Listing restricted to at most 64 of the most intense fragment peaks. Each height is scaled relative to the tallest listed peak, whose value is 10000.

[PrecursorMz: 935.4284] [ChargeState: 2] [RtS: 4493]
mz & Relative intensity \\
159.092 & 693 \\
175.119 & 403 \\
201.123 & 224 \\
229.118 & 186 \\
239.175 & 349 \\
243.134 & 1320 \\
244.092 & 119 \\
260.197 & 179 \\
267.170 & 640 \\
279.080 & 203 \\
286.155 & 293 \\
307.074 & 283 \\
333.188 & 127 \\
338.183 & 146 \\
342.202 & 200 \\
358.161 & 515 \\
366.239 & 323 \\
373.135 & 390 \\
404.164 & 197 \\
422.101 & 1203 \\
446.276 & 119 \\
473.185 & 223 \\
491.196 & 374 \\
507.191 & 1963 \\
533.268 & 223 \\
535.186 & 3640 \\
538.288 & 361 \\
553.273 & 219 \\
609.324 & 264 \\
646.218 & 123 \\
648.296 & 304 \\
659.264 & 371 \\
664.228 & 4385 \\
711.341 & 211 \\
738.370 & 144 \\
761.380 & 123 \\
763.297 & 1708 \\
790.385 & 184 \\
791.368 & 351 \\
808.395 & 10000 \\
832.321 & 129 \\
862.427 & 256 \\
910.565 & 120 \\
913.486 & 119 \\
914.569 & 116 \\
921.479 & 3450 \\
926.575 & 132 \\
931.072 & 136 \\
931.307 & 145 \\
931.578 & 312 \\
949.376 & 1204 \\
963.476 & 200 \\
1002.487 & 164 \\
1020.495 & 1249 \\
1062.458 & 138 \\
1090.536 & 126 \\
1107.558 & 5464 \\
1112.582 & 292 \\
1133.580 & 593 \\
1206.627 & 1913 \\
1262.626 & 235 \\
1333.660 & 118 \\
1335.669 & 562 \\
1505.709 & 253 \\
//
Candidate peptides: {"C(pyrocam)YDLEVWLPSANTYR": "75%", "something unlisted": "25%"}
Observed mass: 1868.842 Da
Fragment assignments: 175.119 = y1, 338.183 = y2, 553.273 = y4, 711.341 = y6, 808.395 = y7, 921.479 = y8, 1107.558 = y9, 1206.627 = y10, 1335.669 = y11, 307.074 = b2, 422.101 = b3, 535.186 = b4, 664.228 = b5, 763.297 = b6, 949.376 = b7, 1062.458 = b8, 790.385 = y7-H2O, 791.368 = y7-NH3, 1090.536 = y9-NH3, 646.218 = b5-H2O, 279.080 = a2, 507.191 = a4, 201.123 = internal-DL-CO, 229.118 = internal-DL, 243.134 = internal-LE, 286.155 = internal-VW, 342.202 = internal-LEV, 358.161 = internal-DLE, 159.092 = immonium W

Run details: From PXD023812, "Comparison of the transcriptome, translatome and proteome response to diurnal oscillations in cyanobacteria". Taxonomy: Synechocystis sp. PCC 6803 substr. GT-I. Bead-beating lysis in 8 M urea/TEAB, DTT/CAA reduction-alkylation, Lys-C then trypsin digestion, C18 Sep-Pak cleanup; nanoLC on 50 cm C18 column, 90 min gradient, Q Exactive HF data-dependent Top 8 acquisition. Conditions of this sample: strain: PCC 6803 substrain GT-I; material: cells; medium: BG-11; setting: turbidostat photobioreactor, artificial day-night light regime, 7% CO2. Enzyme: trypsin. Which instrument and fragmentation? Q Exactive HF and HCD.